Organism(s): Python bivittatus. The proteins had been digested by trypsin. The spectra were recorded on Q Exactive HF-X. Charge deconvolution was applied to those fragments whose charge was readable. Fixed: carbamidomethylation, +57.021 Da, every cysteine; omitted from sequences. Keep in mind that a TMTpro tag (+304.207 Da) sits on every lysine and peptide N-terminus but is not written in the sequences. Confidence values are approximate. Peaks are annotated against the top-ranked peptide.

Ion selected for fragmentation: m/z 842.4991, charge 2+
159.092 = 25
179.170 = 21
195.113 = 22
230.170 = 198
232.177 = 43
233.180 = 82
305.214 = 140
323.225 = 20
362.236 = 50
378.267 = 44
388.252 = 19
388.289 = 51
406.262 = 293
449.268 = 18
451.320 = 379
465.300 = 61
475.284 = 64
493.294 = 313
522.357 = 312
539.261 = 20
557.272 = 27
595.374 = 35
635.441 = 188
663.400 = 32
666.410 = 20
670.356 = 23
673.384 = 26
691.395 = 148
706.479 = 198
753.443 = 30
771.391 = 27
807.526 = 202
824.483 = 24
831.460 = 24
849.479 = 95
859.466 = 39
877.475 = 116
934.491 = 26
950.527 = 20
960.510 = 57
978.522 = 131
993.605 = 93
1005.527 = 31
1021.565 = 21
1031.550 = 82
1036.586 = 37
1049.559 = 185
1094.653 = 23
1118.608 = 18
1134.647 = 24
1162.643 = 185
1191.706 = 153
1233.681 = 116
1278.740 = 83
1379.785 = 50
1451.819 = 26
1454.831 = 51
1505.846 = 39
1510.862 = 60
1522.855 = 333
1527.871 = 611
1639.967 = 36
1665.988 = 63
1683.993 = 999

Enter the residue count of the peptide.
The peptide is 10 residues long.

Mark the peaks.
y1 = 451.320, y2 = 522.357, y3 = 635.441, y4 = 706.479, y5 = 807.526, y6 = 993.605, y7 = 1094.653, y8 = 1191.706, y9 = 1278.740, b1 = 406.262, b2 = 493.294, b4 = 691.395, b5 = 877.475, b6 = 978.522, b7 = 1049.559, b8 = 1162.643, b9 = 1233.681, b2-18 = 475.284, b4-18 = 673.384, b5-18 = 859.466, b6-18 = 960.510, b7-18 = 1031.550, a1 = 378.267, a2 = 465.300, a4 = 663.400, a5 = 849.479, a6 = 950.527, a7 = 1021.565, a8 = 1134.647, precursor = 1683.993, int(PTWTA) = 557.272, int(PTWTAL) = 670.356, imm(W) = 159.092, intact tag = 305.214

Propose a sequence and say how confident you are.
  TSPTWTALAK - 99%

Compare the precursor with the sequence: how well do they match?
Calculated m/z 842.4999 implies an error of -1.0 ppm.